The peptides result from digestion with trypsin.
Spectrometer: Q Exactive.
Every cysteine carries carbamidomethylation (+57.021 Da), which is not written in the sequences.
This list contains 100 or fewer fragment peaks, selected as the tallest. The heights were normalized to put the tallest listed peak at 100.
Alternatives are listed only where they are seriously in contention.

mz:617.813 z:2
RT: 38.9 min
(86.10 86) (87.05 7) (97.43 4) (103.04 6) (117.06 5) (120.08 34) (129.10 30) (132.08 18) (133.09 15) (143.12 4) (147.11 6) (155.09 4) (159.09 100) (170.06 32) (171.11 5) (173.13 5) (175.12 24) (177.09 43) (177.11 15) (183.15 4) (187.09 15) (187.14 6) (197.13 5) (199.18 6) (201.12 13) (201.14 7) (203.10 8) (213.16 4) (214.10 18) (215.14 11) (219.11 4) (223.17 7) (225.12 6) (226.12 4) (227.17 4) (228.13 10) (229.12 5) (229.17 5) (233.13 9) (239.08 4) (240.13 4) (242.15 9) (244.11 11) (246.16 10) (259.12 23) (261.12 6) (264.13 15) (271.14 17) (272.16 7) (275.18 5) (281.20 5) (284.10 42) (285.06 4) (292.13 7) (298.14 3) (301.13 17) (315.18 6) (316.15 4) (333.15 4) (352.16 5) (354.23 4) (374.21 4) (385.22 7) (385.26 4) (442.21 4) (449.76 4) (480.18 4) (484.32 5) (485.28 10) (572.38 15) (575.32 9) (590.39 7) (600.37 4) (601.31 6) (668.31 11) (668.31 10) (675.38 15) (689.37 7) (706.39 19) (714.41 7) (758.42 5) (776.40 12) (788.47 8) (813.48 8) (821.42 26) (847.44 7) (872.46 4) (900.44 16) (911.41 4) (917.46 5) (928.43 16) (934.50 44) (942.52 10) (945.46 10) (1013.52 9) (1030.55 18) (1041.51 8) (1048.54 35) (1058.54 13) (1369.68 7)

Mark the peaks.
177.09: y2 +TG, 706.39: y6, 821.42: y7 +D, 934.50: y8 +I, 1048.54: y9 +N, 301.13: b2 +WN, 945.46: b7, 1058.54: b8 +L, 272.16: y3-H2O, 284.10: b2-NH3, 668.31: b5-NH3, 928.43: b7-NH3, 1041.51: b8-NH3, 917.46: a7, 1030.55: a8, 187.14: int. LT-CO, 197.13: int. LT-H2O, 215.14: int. LT, 228.13: int. NI, 229.12: int. ID, 233.13: int. PY-CO, 261.12: int. PY, 374.21: int. PYL, 385.22: int. IDR, 86.10: imm. L/I, 159.09: imm. W

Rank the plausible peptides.
WNIDRPYLTG
Match confidence: 0.99

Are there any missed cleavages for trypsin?
Zero.

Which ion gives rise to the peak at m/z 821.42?
That's y7 at m/z 821.42, in other words the last 7 residues (DRPYLTG), charge 1+.

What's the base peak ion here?
The signal at m/z 159.09 corresponds to imm. W, namely the immonium ion of tryptophan.

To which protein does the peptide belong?
Gamma-tubulin complex component (LOC112286005, A0A2K1K833, Physcomitrium patens), residues 203 to 212.